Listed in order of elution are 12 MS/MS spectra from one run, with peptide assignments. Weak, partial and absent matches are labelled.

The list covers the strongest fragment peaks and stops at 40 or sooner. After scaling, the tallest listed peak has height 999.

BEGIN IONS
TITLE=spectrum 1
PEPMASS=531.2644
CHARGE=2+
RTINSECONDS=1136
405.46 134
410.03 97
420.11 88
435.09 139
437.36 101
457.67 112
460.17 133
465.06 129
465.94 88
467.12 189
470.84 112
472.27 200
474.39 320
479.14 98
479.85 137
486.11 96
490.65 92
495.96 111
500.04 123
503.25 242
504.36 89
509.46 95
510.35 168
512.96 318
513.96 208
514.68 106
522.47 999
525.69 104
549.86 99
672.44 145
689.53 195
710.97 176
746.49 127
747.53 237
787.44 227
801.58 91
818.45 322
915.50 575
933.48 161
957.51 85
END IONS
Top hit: unassigned

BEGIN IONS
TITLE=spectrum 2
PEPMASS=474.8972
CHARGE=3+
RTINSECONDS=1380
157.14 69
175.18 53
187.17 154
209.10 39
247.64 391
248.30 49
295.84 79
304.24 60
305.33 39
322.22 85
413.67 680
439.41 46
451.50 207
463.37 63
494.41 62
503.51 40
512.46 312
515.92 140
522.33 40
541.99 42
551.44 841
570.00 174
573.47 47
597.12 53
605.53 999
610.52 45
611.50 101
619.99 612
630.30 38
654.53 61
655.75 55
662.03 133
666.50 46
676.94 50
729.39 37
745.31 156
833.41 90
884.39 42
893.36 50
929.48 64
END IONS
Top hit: ALHAEYEDYRR
Certainty: confident, 98%
Molecular formula: C62H91N19O20
Mass error: +0.7 ppm
Backbone bonds with an ion: 6 of 10
Peak identities: 175.18 y1, 247.64 y3^2, 304.24 b3-18, 322.22 b3, 413.67 y9^3, 451.50 y6^2 or y10^3, 494.41 y3, 515.92 y7^2, 522.33 b5, 551.44 y8^2, 619.99 y9^2, 929.48 b8

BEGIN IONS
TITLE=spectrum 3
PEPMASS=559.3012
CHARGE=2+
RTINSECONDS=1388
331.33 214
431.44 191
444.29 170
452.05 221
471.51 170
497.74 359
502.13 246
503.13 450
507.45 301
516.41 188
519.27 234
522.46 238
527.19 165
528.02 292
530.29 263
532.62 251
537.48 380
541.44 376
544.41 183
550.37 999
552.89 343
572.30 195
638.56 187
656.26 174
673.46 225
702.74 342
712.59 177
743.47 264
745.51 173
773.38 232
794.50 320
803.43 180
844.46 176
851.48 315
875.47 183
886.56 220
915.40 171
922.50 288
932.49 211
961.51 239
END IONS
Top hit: no confident match

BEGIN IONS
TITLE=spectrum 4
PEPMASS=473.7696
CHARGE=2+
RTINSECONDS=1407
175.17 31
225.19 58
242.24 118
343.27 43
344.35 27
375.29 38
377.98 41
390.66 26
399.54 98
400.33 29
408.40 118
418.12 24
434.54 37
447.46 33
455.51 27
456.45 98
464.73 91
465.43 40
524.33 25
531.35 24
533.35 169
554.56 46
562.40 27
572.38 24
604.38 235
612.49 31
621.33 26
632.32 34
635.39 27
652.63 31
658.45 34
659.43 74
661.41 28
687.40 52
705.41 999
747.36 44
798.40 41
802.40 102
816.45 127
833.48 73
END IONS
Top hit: LKSGDASLR
Certainty: likely, 75%
Peak identities: 175.17 y1, 225.19 b2-17, 242.24 b2, 375.29 y3, 408.40 y8-18^2, 464.73 precursor-18^2, 572.38 b6, 659.43 b7, 687.40 y7-18, 705.41 y7, 816.45 y8-17, 833.48 y8

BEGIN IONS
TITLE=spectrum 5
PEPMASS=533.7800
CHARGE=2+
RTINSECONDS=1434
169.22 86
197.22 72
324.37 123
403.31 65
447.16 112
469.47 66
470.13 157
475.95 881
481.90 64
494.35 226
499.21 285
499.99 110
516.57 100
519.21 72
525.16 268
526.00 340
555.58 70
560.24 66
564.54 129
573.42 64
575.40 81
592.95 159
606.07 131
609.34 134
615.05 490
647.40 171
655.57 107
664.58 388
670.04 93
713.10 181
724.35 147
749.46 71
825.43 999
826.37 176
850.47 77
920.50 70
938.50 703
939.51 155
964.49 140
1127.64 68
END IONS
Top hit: KLTDDVGYR
Certainty: confident, 98%
Molecular formula: C46H75N13O16
Mass error: -0.0 ppm
Backbone bonds with an ion: 5 of 8
Peak identities: 494.35 y4, 573.42 b5, 609.34 y5, 724.35 y6, 825.43 y7, 826.37 y7 isotope, 920.50 y8-18, 938.50 y8, 939.51 y8 isotope

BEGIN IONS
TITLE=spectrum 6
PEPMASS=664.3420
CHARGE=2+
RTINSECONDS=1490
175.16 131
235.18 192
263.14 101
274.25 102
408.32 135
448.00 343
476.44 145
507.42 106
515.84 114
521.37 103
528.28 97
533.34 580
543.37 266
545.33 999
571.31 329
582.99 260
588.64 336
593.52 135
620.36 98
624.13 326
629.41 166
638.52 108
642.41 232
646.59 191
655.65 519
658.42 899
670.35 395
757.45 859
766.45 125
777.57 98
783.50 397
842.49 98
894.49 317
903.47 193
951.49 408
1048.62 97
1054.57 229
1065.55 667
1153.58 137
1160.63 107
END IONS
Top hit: YVNGHVLPGTDR
Certainty: confident, 99%
Molecular formula: C58H90N18O18
Mass error: +1.1 ppm
Backbone bonds with an ion: 8 of 11
Peak identities: 175.16 y1, 235.18 a2, 263.14 b2, 448.00 y8^2, 476.44 y9^2, 528.28 y5-17, 533.34 y10^2, 543.37 a5, 545.33 y5, 571.31 b5, 582.99 y11^2, 655.65 precursor-18^2, 658.42 y6, 670.35 b6, 757.45 y7, 766.45 b7-17, 783.50 b7, 894.49 y8, 951.49 y9, 1048.62 y10-17, 1065.55 y10, 1153.58 b11

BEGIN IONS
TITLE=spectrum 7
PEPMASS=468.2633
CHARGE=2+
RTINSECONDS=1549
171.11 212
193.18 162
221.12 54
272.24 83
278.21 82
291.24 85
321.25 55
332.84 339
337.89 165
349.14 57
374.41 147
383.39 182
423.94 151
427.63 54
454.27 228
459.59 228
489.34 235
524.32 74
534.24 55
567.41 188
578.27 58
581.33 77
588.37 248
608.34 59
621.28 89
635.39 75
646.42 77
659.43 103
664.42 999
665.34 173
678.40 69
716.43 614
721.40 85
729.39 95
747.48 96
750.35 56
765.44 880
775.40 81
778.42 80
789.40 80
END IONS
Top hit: AVTPLYGSK
Certainty: probable, 95%
Molecular formula: C43H70N10O13
Mass error: -0.4 ppm
Backbone bonds with an ion: 6 of 8
Peak identities: 171.11 b2, 272.24 b3, 291.24 y3, 332.84 y6^2, 374.41 y7-18^2, 383.39 y7^2, 423.94 y8-18^2, 454.27 y4, 459.59 precursor-18^2, 567.41 y5, 646.42 y6-18, 664.42 y6, 665.34 y6 isotope, 747.48 y7-18, 765.44 y7, 789.40 b8

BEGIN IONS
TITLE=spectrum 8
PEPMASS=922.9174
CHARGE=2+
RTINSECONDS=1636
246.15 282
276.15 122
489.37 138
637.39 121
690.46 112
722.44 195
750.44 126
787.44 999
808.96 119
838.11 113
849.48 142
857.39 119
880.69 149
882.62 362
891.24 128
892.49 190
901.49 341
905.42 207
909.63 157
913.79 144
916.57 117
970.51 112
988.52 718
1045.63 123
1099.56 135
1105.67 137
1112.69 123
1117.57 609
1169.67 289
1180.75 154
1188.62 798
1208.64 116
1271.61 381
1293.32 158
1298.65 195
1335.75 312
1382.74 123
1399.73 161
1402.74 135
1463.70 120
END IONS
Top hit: AYFQM(+15.99)AESNPNSGGLSR
Certainty: confident, 99%
Molecular formula: C77H117N23O28S
Mass error: +2.3 ppm
Backbone bonds with an ion: 9 of 16
Peak identities: 489.37 y5, 690.46 y7, 787.44 y8, 857.39 b7, 901.49 y9, 913.79 precursor-18^2, 970.51 y10-18, 988.52 y10, 1099.56 y11-18, 1117.57 y11, 1188.62 y12, 1335.75 y13, 1463.70 y14

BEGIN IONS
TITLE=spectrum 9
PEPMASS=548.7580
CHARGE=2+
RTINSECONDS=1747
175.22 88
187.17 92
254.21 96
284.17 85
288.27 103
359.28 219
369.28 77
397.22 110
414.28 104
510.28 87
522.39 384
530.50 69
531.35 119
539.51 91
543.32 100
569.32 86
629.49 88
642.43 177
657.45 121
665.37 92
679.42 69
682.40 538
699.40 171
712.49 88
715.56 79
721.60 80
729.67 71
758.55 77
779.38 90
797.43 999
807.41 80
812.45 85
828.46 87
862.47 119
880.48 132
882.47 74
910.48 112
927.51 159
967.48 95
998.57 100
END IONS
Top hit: EGIDC(+57.02)YALR
Certainty: confident, 99%
Molecular formula: C46H73N13O16S
Mass error: -0.4 ppm
Backbone bonds with an ion: 8 of 8
Peak identities: 175.22 y1, 187.17 b2, 288.27 y2, 359.28 y3, 397.22 b4-18, 522.39 y4, 665.37 y5-17, 682.40 y5, 779.38 y6-18, 797.43 y6, 910.48 y7, 967.48 y8

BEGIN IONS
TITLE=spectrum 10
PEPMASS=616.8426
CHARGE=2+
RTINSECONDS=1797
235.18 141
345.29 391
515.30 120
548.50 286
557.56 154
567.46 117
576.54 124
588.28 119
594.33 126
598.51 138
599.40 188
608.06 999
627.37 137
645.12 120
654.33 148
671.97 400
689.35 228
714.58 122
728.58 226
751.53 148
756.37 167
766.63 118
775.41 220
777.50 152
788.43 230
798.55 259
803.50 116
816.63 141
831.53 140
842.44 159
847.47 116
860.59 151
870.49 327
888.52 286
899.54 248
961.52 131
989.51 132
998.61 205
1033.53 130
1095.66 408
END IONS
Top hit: HPVTPWGIPTK
Certainty: confident, 98%
Molecular formula: C59H89N15O14
Mass error: -0.6 ppm
Backbone bonds with an ion: 7 of 10
Peak identities: 235.18 b2, 345.29 y3, 515.30 y5, 548.50 y10^2, 608.06 precursor-18^2, 775.41 b7, 798.55 y7, 870.49 b8-18, 888.52 b8, 899.54 y8, 998.61 y9, 1095.66 y10

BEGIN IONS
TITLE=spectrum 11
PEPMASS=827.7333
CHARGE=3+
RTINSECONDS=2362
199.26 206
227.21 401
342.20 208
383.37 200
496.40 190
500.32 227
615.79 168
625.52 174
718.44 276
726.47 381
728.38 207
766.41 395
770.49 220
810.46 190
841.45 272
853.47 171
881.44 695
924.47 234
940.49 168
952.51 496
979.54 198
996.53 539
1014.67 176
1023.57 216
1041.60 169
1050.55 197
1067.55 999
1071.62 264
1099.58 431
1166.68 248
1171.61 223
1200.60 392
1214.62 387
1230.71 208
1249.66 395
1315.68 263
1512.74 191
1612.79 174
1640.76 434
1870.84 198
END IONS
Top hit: ILLGVDDPEDVTFADYGRNFQP
Certainty: confident, 99%
Molecular formula: C112H165N27O37
Mass error: -3.2 ppm
Backbone bonds with an ion: 11 of 21
Peak identities: 199.26 a2, 227.21 b2, 496.40 b5, 625.52 b12-18^2, 718.44 y6, 726.47 b7, 881.44 y7, 924.47 a9, 952.51 b9, 979.54 y8-17, 996.53 y8, 1050.55 y9-17, 1067.55 y9 or b10, 1071.62 y19^2, 1166.68 b11, 1214.62 y10, 1249.66 b12-18, 1315.68 y11, 1512.74 y13-17, 1870.84 y16

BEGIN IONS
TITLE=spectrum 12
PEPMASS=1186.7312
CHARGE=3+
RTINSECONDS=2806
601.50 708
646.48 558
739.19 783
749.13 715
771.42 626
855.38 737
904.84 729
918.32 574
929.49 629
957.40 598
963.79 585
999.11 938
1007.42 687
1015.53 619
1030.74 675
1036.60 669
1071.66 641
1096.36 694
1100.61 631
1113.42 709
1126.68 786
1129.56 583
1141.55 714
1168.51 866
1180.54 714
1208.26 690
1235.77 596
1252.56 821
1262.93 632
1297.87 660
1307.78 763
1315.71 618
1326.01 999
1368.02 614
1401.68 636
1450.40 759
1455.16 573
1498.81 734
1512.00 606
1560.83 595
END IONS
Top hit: no peptide assigned

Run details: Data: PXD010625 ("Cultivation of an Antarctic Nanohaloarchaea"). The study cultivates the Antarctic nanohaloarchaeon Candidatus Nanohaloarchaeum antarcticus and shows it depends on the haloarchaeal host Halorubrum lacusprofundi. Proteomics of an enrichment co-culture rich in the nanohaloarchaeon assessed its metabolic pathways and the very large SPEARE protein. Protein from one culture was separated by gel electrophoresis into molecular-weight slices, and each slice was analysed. Conditions of this sample: run type: fraction series; organism: Candidatus Nanohaloarchaeum antarcticus with Halorubrum lacusprofundi (enrichment co-culture); material: cells (whole cell protein extract); extract: SDS-PAGE gel slice, in-gel trypsin digest; fraction: gel slice below 52 kDa. Proteolysis was carried out with trypsin. The peptides were measured on Orbitrap Fusion Lumos. Low-resolution MS/MS; allow 0.5 m/z on fragment masses.